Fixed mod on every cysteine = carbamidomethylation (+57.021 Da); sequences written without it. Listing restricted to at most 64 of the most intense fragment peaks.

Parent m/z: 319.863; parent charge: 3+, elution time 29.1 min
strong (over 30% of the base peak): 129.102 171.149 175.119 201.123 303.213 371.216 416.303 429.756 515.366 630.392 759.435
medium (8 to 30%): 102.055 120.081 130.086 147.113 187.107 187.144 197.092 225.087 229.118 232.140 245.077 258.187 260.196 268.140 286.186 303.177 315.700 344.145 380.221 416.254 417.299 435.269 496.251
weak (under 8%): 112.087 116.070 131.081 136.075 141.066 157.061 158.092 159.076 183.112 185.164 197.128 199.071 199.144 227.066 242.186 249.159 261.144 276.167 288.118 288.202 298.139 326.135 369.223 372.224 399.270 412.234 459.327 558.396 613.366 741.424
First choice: VVEDVIKR 0.99
Modifications: none | Theoretical neutral mass: 956.5655 Da | Matched intensity: 64% | Cleavages seen: 6 of 7 | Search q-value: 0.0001
Explained peaks: 102.06 (Imm-E), 112.09 (Imm-R-NH3), 158.09 (y1-NH3), 171.15 (a2), 175.12 (y1), 199.14 (b2), 201.12 (internal VE-CO), 227.07 (internal ED-H2O), 229.12 (internal VE), 242.19 (internal IK), 245.08 (internal ED), 258.19 (y4²⁺), 286.19 (y2-NH3), 303.21 (y2), 315.70 (y5²⁺), 326.14 (internal VED-H2O), 344.15 (internal VED), 371.22 (y6-H2O²⁺), 380.22 (y6²⁺), 399.27 (y3-NH3), 429.76 (y7²⁺), 515.37 (y4), 613.37 (y5-NH3), 630.39 (y5), 741.42 (y6-H2O), 759.44 (y6)

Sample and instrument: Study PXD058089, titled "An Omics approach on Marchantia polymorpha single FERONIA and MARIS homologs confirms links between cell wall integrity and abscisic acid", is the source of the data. Origin (species): Marchantia polymorpha. The digesting enzyme was trypsin. Tandem mass spectra were obtained on Q Exactive Plus by means of HCD fragmentation.